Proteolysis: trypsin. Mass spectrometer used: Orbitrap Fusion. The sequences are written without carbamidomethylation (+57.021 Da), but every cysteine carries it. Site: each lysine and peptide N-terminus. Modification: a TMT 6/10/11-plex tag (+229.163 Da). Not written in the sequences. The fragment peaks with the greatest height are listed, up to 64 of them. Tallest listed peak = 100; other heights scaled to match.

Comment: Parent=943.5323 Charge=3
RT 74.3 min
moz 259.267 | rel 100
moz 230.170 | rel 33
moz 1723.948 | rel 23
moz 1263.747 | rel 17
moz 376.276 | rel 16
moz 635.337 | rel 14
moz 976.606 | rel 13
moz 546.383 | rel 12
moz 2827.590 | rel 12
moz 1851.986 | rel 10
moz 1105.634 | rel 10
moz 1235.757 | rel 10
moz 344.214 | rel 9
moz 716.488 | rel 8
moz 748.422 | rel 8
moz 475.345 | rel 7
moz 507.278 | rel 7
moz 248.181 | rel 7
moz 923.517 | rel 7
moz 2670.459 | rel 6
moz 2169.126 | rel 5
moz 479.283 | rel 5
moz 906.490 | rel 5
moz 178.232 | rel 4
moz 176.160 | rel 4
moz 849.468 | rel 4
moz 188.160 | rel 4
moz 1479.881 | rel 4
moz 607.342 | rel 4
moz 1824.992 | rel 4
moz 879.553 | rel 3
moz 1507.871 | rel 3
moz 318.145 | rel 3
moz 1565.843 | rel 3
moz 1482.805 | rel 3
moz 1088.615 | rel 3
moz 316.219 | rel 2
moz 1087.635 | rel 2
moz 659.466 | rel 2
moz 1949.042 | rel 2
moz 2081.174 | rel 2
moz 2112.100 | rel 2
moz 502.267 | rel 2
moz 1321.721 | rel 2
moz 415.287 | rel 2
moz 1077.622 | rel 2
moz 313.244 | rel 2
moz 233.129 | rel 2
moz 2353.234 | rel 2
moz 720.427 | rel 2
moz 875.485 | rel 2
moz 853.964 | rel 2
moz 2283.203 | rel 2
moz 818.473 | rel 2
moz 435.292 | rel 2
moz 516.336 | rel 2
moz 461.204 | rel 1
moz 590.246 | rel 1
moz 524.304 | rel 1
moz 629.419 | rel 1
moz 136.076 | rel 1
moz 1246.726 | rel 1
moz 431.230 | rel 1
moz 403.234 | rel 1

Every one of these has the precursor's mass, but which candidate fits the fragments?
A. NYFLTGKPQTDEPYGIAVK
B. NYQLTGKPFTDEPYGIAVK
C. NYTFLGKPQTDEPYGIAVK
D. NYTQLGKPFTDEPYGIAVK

NYQLTGKPFTDEPYGIAVK, labeled B. Matched fragment ions of the b and y series: 14 for A, 20 for B, 14 for C and 18 for D.

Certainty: 99%
Peak labels: Imm-Y = 136.076 | tag ion = 230.170 | a1 = 316.219 | PYG internal = 318.145 | b1 = 344.214 | y1 = 376.276 | GK internal = 415.287 | PYGI internal = 431.230 | PFTD internal = 461.204 | y2 = 475.345 | a2 = 479.283 | PYGIA internal = 502.267 | b2 = 507.278 | TGK internal = 516.336 | y3 = 546.383 | PFTDE internal = 590.246 | a3 = 607.342 | LTGK internal = 629.419 | b3 = 635.337 | y4 = 659.466 | y5 = 716.488 | a4 = 720.427 | b4 = 748.422 | b5 = 849.468 | b11-NH3^2+ = 853.964 | y6 = 879.553 | b6 = 906.490 | y7 = 976.606 | y8-H2O = 1087.635 | y8-NH3 = 1088.615 | a7 = 1235.757 | b7-NH3 = 1246.726 | b7 = 1263.747 | y10 = 1321.721 | a9 = 1479.881 | b9 = 1507.871 | y12 = 1565.843 | b11 = 1723.948 | y15 = 2081.174 | b16 = 2283.203